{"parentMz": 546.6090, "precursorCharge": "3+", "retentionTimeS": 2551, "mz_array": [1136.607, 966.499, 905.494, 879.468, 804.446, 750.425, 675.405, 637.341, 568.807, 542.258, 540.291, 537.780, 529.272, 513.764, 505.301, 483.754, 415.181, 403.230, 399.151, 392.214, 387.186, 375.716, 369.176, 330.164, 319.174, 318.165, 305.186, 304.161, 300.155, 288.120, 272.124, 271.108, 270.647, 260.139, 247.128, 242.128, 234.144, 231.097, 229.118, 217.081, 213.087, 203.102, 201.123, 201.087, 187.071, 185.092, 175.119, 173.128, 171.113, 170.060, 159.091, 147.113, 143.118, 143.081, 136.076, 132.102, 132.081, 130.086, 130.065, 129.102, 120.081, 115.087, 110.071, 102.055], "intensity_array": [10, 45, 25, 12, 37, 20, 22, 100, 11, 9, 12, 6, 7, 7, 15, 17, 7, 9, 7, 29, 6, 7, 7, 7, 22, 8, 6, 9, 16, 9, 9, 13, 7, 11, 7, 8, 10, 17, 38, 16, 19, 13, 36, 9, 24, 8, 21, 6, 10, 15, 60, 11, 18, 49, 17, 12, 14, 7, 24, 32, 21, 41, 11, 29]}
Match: AAETEGISELPHVER
Confidence in the match: near certain
Chemical formula: C69H112N20O26
Matched intensity: 42%
Cleavages seen: 11 of 14
Protein: Nuclear pore complex protein Nup93 (NUP93, Q8N1F7)
Position in protein: 17-31
Protein's organism: Homo sapiens
Assigned peaks: 175.119 = y1 +R, 304.161 = y2 +E, 403.230 = y3 +V, 540.291 = y4 +H, 270.647 = y4++, 637.341 = y5 +P, 319.174 = y5++, 750.425 = y6 +L, 375.716 = y6++, 879.468 = y7 +E, 966.499 = y8 +S, 483.754 = y8++, 1136.607 = y10 +GI, 568.807 = y10++, 143.081 = b2 +AA, 272.124 = b3 +E, 115.087 = a2, 288.120 = TEG internal, 300.155 = EGI internal, 330.164 = ISE internal, 387.186 = EGIS internal, 102.055 = Imm-E, 110.071 = Imm-H

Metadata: Sample species: Homo sapiens. Sample details: material: ejaculated spermatozoa. Spectra were acquired by HCD fragmentation.